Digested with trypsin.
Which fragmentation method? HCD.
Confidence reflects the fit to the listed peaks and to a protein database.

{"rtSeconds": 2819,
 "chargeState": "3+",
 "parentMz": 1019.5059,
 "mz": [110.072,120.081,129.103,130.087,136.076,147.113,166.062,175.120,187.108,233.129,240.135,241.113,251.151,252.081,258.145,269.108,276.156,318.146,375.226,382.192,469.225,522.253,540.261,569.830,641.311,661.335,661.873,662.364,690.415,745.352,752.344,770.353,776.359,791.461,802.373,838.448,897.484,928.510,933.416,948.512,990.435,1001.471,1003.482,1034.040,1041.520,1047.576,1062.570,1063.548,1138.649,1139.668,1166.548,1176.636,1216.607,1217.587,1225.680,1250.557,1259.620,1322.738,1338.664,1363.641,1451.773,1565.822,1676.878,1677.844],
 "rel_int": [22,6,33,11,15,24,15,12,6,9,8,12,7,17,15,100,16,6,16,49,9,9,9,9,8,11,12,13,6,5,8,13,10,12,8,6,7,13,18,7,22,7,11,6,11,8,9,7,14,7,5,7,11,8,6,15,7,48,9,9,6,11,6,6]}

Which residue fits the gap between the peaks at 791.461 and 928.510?
A residue mass of 137.059, that of histidine (H), matches the observed gap of 137.049.

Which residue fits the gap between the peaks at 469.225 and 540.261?
The match is alanine (A): gap 71.036, residue mass 71.037.

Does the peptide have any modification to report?
No, there is none to report.

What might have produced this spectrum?
MHLSATEYGPYLQNEPSPLHTTTIVEK - 99%

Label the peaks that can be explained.
110.072 is immonium H, 129.103 is y1-H2O, 130.087 is y1-NH3, 136.076 is immonium Y, 147.113 is y1, 241.113 is a2, 251.151 is int. HL, 258.145 is y2-H2O, 269.108 is b2, 276.156 is y2, 318.146 is int. YGP, 375.226 is y3, 382.192 is b3, 469.225 is b4, 522.253 is b5-H2O, 540.261 is b5, 569.830 is y10++, 641.311 is b6, 661.873 is y12++, 745.352 is int. PYLQNE, 752.344 is b7-H2O, 770.353 is b7, 791.461 is y7, 928.510 is y8, 933.416 is b8, 990.435 is b9, 1034.040 is y18++, 1138.649 is y10, 1225.680 is y11, 1250.557 is b11, 1322.738 is y12, 1363.641 is b12, 1451.773 is y13, 1565.822 is y14

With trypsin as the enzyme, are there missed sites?
No missed cleavages.